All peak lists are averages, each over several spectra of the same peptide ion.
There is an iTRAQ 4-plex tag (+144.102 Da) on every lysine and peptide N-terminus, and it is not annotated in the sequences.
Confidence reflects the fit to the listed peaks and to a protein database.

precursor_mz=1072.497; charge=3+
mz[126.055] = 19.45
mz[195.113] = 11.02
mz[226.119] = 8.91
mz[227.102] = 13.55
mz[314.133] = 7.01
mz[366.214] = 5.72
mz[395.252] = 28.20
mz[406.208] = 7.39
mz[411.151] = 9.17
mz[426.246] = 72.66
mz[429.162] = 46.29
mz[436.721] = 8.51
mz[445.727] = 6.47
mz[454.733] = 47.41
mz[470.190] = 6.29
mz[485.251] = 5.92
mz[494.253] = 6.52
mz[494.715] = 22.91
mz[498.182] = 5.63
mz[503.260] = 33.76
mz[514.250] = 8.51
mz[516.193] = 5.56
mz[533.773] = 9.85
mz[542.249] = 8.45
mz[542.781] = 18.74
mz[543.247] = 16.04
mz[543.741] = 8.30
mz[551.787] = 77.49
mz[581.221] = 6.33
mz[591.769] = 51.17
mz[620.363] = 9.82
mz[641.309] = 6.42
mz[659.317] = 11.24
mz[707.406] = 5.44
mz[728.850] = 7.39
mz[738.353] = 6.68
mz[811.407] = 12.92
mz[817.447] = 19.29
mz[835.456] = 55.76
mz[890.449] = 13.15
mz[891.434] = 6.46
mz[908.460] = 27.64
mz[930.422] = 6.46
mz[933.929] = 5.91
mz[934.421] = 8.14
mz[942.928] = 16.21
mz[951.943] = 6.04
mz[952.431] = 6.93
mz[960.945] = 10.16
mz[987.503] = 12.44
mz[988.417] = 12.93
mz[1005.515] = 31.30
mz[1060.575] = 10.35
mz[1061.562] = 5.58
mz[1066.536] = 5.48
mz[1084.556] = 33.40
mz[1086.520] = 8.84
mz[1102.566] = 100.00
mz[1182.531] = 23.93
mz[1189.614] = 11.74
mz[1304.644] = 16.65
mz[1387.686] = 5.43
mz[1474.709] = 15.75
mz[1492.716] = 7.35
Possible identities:
1. IHPQSQPQEDTSPES(+79.97)DIPPPPNSSPPGR: moderate, 65%
2. IHPQSQPQEDTS(+79.97)PESDIPPPPNSSPPGR: very weak, 20%
3. IHPQSQPQEDTSPESDIPPPPNSS(+79.97)PPGR: very weak, 10%
Annotated peaks, assuming the first: 195.113: int(PP), 226.119: int(PQ), 227.102: int(PE), 314.133: int(SPE), 395.252: b(2), 406.208: y(8)^2+, 426.246: y(4), 445.727: y(9)-H2O^2+, 454.733: y(9)^2+, 470.190: int(PQED), 494.253: y(10)-H2O^2+, 503.260: y(10)^2+, 542.781: y(11)-H2O^2+, 551.787: y(11)^2+, 620.363: b(4), 738.353: b(12)-NH3^2+, 811.407: y(8), 817.447: b(6)-H2O, 835.456: b(6), 890.449: y(9)-H2O, 891.434: y(9)-NH3, 908.460: y(9), 951.943: b(16)-H3PO4^2+, 952.431: b(16)-H3PO4^2+ iso1, 987.503: y(10)-H2O, 1005.515: y(10), 1060.575: b(8), 1061.562: b(8) iso1, 1084.556: y(11)-H2O, 1102.566: y(11), 1189.614: b(9), 1304.644: b(10), 1387.686: b(11)-H2O, 1474.709: b(12)-H2O, 1492.716: b(12)

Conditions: The sample originates from Mus musculus. The spectra were recorded with HCD fragmentation.